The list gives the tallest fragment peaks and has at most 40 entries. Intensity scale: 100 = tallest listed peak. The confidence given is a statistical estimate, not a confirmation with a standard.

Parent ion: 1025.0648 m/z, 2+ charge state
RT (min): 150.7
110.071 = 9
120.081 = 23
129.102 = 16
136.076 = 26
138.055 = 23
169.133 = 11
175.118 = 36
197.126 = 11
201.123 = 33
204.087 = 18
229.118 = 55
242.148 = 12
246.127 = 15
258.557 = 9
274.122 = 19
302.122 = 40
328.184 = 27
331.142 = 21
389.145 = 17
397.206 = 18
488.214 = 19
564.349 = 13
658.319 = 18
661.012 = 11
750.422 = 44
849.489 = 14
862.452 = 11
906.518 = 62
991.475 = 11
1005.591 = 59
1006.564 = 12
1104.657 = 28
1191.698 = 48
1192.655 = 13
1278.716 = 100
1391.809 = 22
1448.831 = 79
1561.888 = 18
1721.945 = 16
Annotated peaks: 175.12 [y1 +R], 564.35 [y4 +YLL], 750.42 [y5 +W], 849.49 [y6 +V], 906.52 [y7 +G], 1005.59 [y8 +V], 1104.66 [y9 +V], 1191.70 [y10 +S], 1278.72 [y11 +S], 1391.81 [y12 +L], 1448.83 [y13 +G], 1561.89 [y14 +L], 1721.95 [y15 +C[Carbamidomethyl]], 229.12 [b2 +DL], 328.18 [b3 +V], 488.21 [b4 +C[Carbamidomethyl]], 658.32 [b6 +LG], 201.12 [a2], 246.13 [int C[Carbamidomethyl]L-CO], 274.12 [int C[Carbamidomethyl]L], 331.14 [int C[Carbamidomethyl]LG], 136.08 [imm. Y]
Best match: DLVC[Carbamidomethyl]LGLSSVVGVWYLLR
Confidence: 99%
Mods: carbamidomethylation on C4
Matched intensity: 74%
Backbone bonds with an ion: 14 of 17
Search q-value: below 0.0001
Observed mass: 2048.115 Da

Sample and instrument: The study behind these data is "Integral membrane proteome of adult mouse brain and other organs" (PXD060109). The specimen is from Mus musculus. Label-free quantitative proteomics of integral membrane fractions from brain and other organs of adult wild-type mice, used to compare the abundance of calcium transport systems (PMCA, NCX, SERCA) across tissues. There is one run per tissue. Conditions of this sample: genotype: wild type; material: spleen; extract: integral membrane fraction (carbonate-extracted); time: adult. Proteins were digested with trypsin.